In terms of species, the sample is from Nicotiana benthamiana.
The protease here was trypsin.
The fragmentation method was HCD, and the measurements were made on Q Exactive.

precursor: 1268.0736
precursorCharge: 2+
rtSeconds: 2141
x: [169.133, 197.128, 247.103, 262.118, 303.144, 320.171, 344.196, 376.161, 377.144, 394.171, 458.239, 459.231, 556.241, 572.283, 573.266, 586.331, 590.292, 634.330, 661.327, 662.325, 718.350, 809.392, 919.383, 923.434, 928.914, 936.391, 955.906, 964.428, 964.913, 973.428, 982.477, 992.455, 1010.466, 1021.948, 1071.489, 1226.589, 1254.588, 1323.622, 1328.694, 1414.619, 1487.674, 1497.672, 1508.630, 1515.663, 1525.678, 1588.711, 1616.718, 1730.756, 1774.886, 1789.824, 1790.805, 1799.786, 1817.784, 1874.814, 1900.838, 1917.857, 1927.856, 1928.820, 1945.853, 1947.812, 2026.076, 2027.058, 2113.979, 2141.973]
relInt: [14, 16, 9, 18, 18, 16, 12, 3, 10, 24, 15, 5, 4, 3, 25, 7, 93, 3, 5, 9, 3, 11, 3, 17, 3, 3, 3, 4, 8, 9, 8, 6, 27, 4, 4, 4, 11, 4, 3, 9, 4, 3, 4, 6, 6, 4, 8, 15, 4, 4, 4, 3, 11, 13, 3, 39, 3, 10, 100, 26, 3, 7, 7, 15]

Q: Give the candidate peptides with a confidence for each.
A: YRPSSAFNSPFC[Carbamidomethyl]TTNSGAPVFNN - secure

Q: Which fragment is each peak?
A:
ion	m/z
b18	1945.85
y5	590.29
a18	1917.86
b9	1010.47
y5-NH3	573.27
y3	394.17
int FN	262.12
b2-NH3	303.14
b8	923.43
int PV	197.13
b2	320.17
b20	2141.97
int PVFN	458.24
b15	1730.76
int PV-CO	169.13
b17	1874.81
int PVF	344.20
b11	1254.59
b7	809.39
b16	1817.78
b18-NH3	1928.82
y3-NH3	377.14
b6	662.33
y2	247.10
b12	1414.62
b18(2+)	973.43
a9	982.48
b14	1616.72
b18-NH3(2+)	964.91
a20	2113.98
b13	1515.66
y14	1525.68
b9-H2O	992.46
y6	661.33
b20(2+)	1071.49
a11	1226.59
a13	1487.67
a14	1588.71
b19(2+)	1021.95
y14-NH3	1508.63
b18-H2O(2+)	964.43
y7	718.35
b16-H2O	1799.79
y3-H2O	376.16
a6	634.33

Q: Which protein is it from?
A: Catalase (LOC104241039, A0A1U7Y628, Nicotiana sylvestris), residues 6 to 28; the same sequence is also encoded elsewhere (other genes: 3).